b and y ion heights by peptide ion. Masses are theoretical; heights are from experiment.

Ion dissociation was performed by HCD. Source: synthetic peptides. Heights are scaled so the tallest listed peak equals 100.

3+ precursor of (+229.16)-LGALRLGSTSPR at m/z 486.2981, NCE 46
175.119 50 y1
272.172 26 y2
343.254 21 b1
359.204 14 y3
370.753 11 b5(2+)
400.276 58 b2
455.805 4 b7(2+)
460.251 9 y4
471.313 100 b3
499.321 6 b8(2+)
547.283 11 y5
549.845 4 b9(2+)
557.820 7 y11(2+)
584.397 21 b4
593.361 2 b10(2+)
604.305 47 y6
717.389 28 y7
986.574 2 y9

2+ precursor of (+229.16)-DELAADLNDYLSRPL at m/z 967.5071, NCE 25
229.155 20 y2
345.197 38 b1
385.256 4 y3
472.288 12 y4
474.240 43 b2
585.372 9 y5
587.324 40 b3
658.361 33 b4
729.398 24 b5
748.435 95 y6
844.425 100 b6
853.433 95 b13(2+)
863.462 7 y7
901.960 4 b14(2+)
957.509 12 b7
977.505 9 y8
1071.552 4 b8
1090.589 58 y9
1186.579 52 b9
1205.616 11 y10
1276.653 12 y11
1347.690 13 y12
1349.642 7 b10
1460.774 8 y13
1589.817 4 y14

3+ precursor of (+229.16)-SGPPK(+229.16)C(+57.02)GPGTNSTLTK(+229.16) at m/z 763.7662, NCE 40
317.202 58 b1
346.231 12 y4(2+)
374.224 59 b2
376.276 100 y1
463.297 27 b5(2+)
471.276 10 b3
477.323 64 y2
543.312 25 b6(2+)
571.823 27 b7(2+)
590.407 36 y3
691.455 25 y4
699.384 20 b10(2+)
756.406 36 b11(2+)
778.487 29 y5
799.922 15 b12(2+)
850.446 20 b13(2+)
892.530 24 y6
906.988 7 b14(2+)
910.011 8 y13(2+)
925.587 8 b5
958.537 27 y14(2+)
987.048 15 y15(2+)
993.578 10 y7
1050.599 12 y8
1147.652 27 y9
1204.673 25 y10
1364.704 19 y11

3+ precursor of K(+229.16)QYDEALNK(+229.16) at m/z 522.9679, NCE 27
243.666 2 b2(2+)
302.205 8 y3(2+)
325.197 2 b3(2+)
376.276 25 y1
382.711 11 b4(2+)
447.232 14 b5(2+)
459.758 3 y6(2+)
482.750 31 b6(2+)
486.324 36 b2
490.319 100 y2
539.293 10 b7(2+)
603.403 45 y3
649.387 10 b3
674.440 19 y4
764.414 8 b4
803.482 4 y5
893.457 8 b5
918.509 3 y6
964.494 19 b6

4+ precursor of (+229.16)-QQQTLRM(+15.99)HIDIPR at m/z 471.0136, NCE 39
175.119 41 y1
272.172 57 y2
307.187 2 y5(2+)
358.229 42 b1
375.716 4 y6(2+)
385.256 100 y3
423.563 1 b8(3+)
486.287 30 b2
492.793 40 b6(2+)
499.600 4 b10(3+)
500.283 97 y4
527.285 2 y8(2+)
566.311 10 b7(2+)
583.827 1 y9(2+)
613.367 17 y5
614.346 11 b3
634.351 3 y10(2+)
634.840 14 b8(2+)
691.382 1 b9(2+)
698.380 2 y11(2+)
715.394 4 b4
750.426 3 y6
828.478 3 b5

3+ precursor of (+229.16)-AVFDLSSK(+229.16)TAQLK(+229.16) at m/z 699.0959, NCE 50
301.207 100 b1
376.276 31 y1
400.276 41 b2
489.360 15 y2
547.344 15 b3
617.418 11 y3
653.892 2 b8(2+)
662.371 88 b4
688.456 9 y4
704.416 3 b9(2+)
717.458 2 y9(2+)
775.455 13 b5
789.503 8 y5
862.487 12 b6
949.519 6 b7

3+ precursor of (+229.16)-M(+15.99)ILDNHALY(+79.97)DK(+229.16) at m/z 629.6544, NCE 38
376.276 83 y1
377.206 10 b1
424.212 12 y4(2+)
459.730 10 y5(2+)
485.255 56 b6(2+)
490.290 11 b2
491.303 45 y2
520.773 24 b7(2+)
528.260 26 y6(2+)
577.315 4 b8(2+)
585.281 20 y7(2+)
603.374 5 b3
642.795 4 y8(2+)
698.830 2 b9(2+)
699.337 3 y9(2+)
718.401 25 b4
734.332 81 y3
755.879 4 y10(2+)
832.444 69 b5
847.416 100 y4
918.453 64 y5
969.503 2 b6

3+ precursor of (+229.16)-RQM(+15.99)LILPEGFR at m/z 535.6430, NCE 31
175.119 25 y1
193.639 4 b1(2+)
257.669 6 b2(2+)
303.156 30 y5(2+)
322.187 1 y2
331.186 8 b3(2+)
359.698 5 y6(2+)
379.209 50 y3
386.271 3 b1
387.728 11 b4(2+)
444.270 26 b5(2+)
500.812 40 b6(2+)
549.339 2 b7(2+)
605.304 100 y5
613.860 37 b8(2+)
642.371 29 b9(2+)
715.905 12 b10(2+)
718.388 37 y6
774.449 1 b4
831.472 16 y7
887.533 5 b5
944.556 8 y8
1000.617 6 b6
1091.592 1 y9
1283.734 2 b9

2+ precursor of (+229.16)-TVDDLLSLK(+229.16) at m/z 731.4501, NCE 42
331.218 36 b1
376.276 100 y1
430.286 11 b2
489.360 48 y2
545.313 38 b3
576.392 36 y3
660.340 97 b4
689.476 17 y4
773.424 34 b5
802.560 17 y5
886.508 21 b6
917.587 7 y6
973.540 12 b7
1032.614 7 y7
1131.682 5 y8

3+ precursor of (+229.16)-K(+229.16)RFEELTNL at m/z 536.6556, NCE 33
132.102 23 y1
246.145 15 y2
347.193 2 y3
372.268 2 b2(2+)
510.324 8 b4(2+)
574.845 25 b5(2+)
631.387 34 b6(2+)
681.911 60 b7(2+)
738.932 100 b8(2+)